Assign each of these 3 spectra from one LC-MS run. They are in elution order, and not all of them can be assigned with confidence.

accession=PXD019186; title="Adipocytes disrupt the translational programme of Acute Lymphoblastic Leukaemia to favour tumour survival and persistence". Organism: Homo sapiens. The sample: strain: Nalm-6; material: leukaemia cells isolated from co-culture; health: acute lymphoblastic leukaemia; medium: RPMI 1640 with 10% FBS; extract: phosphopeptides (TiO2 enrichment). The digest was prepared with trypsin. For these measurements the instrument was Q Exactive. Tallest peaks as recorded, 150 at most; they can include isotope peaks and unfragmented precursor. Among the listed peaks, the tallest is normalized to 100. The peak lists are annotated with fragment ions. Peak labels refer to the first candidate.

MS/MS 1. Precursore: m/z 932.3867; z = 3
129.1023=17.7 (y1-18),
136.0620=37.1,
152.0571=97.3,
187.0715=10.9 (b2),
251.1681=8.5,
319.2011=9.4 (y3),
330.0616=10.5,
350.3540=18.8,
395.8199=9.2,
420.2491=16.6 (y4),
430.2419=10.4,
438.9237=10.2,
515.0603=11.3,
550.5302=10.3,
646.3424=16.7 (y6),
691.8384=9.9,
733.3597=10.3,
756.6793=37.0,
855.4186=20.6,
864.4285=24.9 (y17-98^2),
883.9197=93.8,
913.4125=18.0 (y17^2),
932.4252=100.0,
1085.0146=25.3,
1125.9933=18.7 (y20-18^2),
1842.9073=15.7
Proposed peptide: GEGDAPFS[Phospho]EPGTTSTQRPSS[Phospho]PETATK
Est. probability: 35%
Close rivals: GEGDAPFS[Phospho]EPGTTSTQRPS[Phospho]SPETATK - 5%; GEGDAPFS[Phospho]EPGTTS[Phospho]TQRPSSPETATK - 5%
The peaks do not settle the modification site.

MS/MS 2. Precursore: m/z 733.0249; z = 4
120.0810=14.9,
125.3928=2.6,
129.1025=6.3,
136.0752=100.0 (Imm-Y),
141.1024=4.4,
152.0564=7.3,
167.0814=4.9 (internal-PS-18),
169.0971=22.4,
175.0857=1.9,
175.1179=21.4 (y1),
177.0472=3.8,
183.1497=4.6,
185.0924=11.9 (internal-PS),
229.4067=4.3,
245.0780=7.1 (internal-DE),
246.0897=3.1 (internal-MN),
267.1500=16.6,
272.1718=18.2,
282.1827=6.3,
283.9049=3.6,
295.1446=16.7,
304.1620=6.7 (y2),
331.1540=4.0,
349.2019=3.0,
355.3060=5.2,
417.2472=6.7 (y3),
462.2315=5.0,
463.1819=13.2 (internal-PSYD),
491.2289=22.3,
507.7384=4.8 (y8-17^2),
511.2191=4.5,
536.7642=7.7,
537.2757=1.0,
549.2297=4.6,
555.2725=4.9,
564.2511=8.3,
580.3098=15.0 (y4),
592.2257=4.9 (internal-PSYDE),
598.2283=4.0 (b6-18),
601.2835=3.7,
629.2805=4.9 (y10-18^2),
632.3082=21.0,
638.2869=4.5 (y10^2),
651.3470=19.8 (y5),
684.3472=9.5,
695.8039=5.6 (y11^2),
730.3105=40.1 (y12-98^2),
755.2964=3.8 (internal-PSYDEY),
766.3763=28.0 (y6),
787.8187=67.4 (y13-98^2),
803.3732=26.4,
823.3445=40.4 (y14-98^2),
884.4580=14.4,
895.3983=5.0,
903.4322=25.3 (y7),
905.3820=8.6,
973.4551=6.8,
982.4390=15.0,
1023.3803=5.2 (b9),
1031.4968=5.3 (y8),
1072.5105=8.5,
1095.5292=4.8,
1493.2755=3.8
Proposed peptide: EGMNPSYDEYADS[Phospho]DEDQHDAYLER
Est. probability: 99%
Share of listed intensity explained: 58%; Taxon: Homo sapiens

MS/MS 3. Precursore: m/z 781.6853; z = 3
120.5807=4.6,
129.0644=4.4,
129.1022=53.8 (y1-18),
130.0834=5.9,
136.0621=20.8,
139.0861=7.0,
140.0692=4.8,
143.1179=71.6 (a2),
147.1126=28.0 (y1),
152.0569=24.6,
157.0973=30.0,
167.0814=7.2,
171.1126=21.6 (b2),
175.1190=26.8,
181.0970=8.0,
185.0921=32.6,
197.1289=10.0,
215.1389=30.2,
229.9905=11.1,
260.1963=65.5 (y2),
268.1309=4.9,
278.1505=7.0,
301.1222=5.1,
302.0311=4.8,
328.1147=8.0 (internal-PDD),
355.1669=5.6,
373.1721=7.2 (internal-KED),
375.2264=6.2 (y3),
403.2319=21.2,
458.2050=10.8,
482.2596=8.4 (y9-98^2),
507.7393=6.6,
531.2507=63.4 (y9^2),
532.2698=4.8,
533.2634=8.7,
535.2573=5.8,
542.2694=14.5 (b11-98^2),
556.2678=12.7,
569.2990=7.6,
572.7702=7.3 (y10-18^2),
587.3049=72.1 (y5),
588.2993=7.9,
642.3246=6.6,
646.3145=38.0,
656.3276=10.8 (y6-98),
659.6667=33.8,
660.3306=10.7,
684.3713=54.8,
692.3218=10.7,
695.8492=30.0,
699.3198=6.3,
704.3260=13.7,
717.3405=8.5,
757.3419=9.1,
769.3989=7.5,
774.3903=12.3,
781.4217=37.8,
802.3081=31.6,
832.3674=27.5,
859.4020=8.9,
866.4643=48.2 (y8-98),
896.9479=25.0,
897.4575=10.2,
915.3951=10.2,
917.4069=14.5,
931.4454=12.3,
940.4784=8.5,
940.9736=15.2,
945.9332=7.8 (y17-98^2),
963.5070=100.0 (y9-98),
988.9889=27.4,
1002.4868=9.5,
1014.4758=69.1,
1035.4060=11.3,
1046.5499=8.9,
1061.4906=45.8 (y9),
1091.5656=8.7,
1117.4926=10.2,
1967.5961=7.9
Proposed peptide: GLPSTS[Phospho]SKEDVTPPLS[Phospho]PDDLK
Est. probability: 25%
Close rivals: GLPSTSS[Phospho]KEDVTPPLS[Phospho]PDDLK - 20%; GLPST[Phospho]SSKEDVTPPLS[Phospho]PDDLK - 20%; GLPSTSSKEDVT[Phospho]PPLS[Phospho]PDDLK - 20%
The peaks do not settle the modification site.
Taxon: Homo sapiens